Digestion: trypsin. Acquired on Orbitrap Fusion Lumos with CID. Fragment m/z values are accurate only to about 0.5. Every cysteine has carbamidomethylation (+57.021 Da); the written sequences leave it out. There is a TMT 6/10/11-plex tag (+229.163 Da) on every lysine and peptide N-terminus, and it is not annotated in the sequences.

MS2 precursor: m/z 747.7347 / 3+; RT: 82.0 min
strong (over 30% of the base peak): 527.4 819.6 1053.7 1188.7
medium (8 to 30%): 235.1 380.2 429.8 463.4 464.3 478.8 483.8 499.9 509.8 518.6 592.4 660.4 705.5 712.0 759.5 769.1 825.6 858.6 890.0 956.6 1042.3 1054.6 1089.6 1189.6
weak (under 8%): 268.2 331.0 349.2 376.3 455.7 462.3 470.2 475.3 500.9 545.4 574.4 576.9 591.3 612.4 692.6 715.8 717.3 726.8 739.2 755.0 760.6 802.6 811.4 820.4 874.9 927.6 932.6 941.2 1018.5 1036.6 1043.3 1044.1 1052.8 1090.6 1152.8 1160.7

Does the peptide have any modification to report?
None to report.

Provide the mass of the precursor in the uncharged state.
In daltons, 2240.182, from (m/z − 1.00728) × 3.

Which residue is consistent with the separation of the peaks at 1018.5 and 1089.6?
They sit 71.1 apart, and that matches alanine (A) (residue mass 71.0).

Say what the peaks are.
y1 (376.3) | y2 (463.4) | y3 (592.4) | y4 (705.5) | y5 (819.6) | y6 (956.6) | y6²⁺ (478.8) | y7 (1053.7) | y7²⁺ (527.4) | y8 (1152.8) | y8²⁺ (576.9) | y9²⁺ (612.4) | y10²⁺ (692.6) | y15²⁺ (941.2) | b2 (475.3) | b4 (660.4) | b5 (759.5) | b6 (858.6) | b6²⁺ (429.8) | b7 (1018.5) | b7²⁺ (509.8) | b8 (1089.6) | b8²⁺ (545.4) | b9 (1188.7) | b11²⁺ (712.0) | b12²⁺ (769.1) | b13²⁺ (825.6) | b14²⁺ (890.0) | y3-H2O (574.4) | y5-NH3 (802.6) | b5+i (760.6) | y5+i (820.4) | y7+i (1054.6) | b8+i (1090.6) | b9+i (1189.6)

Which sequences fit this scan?
MNGQVVCAVPHNLESK [99%]